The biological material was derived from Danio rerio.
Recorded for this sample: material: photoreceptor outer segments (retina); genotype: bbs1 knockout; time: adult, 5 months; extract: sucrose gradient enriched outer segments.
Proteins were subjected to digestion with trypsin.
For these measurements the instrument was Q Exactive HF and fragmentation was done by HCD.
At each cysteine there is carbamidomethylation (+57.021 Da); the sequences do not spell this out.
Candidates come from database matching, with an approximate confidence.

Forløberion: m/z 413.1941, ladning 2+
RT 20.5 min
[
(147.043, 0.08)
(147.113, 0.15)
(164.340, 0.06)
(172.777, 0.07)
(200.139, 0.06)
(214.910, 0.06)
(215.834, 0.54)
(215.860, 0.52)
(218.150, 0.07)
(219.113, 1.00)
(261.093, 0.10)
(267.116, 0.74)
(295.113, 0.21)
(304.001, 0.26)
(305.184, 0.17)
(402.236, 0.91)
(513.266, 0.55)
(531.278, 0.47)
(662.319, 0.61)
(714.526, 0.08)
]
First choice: YMEPSAK - 99%
Modifications: none
Theoretical neutral mass: 824.3738 Da
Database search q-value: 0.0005
From protein: G protein-coupled receptor kinase (grk1a, Q1XHM0)
Residues: 115-121
Taxon: Danio rerio
Measured neutral mass: 824.374 Da
Residues the ladder does not order: none
Assignments:
y(1)+ 147.113
y(2)+ 218.150
y(3)+ 305.184
y(4)+ 402.236
y(5)+ 531.278
y(6)+ 662.319
b(2)+ 295.113
y(2)-H2O+ 200.139
y(5)-H2O+ 513.266
a(2)+ 267.116
internal ME 261.093